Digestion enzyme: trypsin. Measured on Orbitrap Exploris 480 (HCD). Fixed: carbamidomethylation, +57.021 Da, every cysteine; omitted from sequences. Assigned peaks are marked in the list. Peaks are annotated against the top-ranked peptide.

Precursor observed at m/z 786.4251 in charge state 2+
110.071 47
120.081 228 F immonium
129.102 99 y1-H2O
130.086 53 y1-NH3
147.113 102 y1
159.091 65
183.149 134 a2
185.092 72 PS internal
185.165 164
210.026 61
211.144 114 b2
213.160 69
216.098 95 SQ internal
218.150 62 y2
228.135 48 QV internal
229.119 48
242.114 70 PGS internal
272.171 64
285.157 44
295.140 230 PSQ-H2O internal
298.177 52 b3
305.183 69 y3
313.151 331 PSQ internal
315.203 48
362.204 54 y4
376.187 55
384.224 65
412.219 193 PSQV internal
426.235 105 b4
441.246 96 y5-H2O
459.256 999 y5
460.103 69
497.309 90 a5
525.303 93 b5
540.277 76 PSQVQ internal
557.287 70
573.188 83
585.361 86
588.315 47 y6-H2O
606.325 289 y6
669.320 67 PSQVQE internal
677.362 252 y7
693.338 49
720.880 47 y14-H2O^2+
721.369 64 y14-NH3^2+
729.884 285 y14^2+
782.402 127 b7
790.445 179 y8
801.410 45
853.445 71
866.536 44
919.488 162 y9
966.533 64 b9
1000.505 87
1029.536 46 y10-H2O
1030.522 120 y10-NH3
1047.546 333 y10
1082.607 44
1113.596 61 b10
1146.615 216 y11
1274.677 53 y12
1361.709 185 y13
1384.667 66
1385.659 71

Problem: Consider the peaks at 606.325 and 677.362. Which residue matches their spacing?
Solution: Difference 71.037, in line with alanine (A) (residue mass 71.037).

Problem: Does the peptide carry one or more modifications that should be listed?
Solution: Nope.

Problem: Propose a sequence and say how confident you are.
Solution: IPSQVQELAFPGSAK
Probability correct: 0.99

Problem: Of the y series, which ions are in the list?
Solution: y1, y2, y3, y4, y5, y6, y7, y8, y9, y10, y11, y12, y13 and y14.

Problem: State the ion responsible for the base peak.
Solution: For m/z 459.256, the assignment is y5: the last 5 residues (PGSAK), charge 1+.

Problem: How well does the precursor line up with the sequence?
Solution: The mass error is +0.1 ppm, as the calculated m/z is 786.4250.

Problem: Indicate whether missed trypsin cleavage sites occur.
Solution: No, none.